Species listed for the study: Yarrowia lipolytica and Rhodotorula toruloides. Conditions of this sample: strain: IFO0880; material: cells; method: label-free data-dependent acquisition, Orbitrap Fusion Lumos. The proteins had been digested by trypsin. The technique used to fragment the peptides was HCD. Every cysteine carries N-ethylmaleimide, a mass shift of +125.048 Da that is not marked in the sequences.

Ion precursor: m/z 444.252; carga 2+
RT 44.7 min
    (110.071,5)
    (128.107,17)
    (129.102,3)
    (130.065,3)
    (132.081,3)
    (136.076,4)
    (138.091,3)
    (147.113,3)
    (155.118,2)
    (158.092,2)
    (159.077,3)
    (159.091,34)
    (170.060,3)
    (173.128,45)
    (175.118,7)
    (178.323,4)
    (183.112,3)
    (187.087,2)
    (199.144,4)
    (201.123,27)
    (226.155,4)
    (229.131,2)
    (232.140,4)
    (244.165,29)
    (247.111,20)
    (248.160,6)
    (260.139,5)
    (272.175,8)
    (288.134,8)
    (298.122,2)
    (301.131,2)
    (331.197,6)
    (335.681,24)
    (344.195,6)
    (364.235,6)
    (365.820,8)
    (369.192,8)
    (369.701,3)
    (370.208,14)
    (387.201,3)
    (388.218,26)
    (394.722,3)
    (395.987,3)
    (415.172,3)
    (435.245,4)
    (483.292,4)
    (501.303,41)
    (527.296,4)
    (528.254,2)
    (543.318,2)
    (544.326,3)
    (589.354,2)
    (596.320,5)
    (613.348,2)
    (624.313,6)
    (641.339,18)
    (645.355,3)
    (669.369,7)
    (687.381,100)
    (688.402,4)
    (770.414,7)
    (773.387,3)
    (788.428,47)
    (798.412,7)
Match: VTWLGSPK (prob. 0.99)
Modifications: none; Chemical formula: C42H66N10O11; Explained intensity: 71%; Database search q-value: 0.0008; Species: Rhodotorula toruloides; Neutral mass: 886.489 Da; Order not shown by the fragments: none
Fragment matches:
    (110.071,5) <?>
    (128.107,17) <?>
    (129.102,3) <y1-H2O>
    (130.065,3) <?>
    (132.081,3) <?>
    (136.076,4) <?>
    (138.091,3) <?>
    (147.113,3) <y1>
    (155.118,2) <?>
    (158.092,2) <?>
    (159.077,3) <?>
    (159.091,34) <imm. W>
    (170.060,3) <?>
    (173.128,45) <a2>
    (175.118,7) <?>
    (178.323,4) <?>
    (183.112,3) <b2-H2O>
    (187.087,2) <?>
    (199.144,4) <?>
    (201.123,27) <b2>
    (226.155,4) <y2-H2O>
    (229.131,2) <?>
    (232.140,4) <?>
    (244.165,29) <y2>
    (247.111,20) <?>
    (248.160,6) <?>
    (260.139,5) <internal TW-CO>
    (272.175,8) <?>
    (288.134,8) <internal TW>
    (298.122,2) <?>
    (301.131,2) <?>
    (331.197,6) <y3>
    (335.681,24) <y6-NH3++>
    (344.195,6) <y6++>
    (364.235,6) <?>
    (365.820,8) <?>
    (369.192,8) <b3-H2O>
    (369.701,3) <?>
    (370.208,14) <y4-H2O>
    (387.201,3) <b3>
    (388.218,26) <y4>
    (394.722,3) <y7++>
    (395.987,3) <?>
    (415.172,3) <?>
    (435.245,4) <prec-H2O++>
    (483.292,4) <y5-H2O>
    (501.303,41) <y5>
    (527.296,4) <?>
    (528.254,2) <?>
    (543.318,2) <?>
    (544.326,3) <?>
    (589.354,2) <?>
    (596.320,5) <?>
    (613.348,2) <?>
    (624.313,6) <?>
    (641.339,18) <?>
    (645.355,3) <?>
    (669.369,7) <y6-H2O>
    (687.381,100) <y6>
    (688.402,4) <?>
    (770.414,7) <y7-H2O>
    (773.387,3) <?>
    (788.428,47) <y7>
    (798.412,7) <?>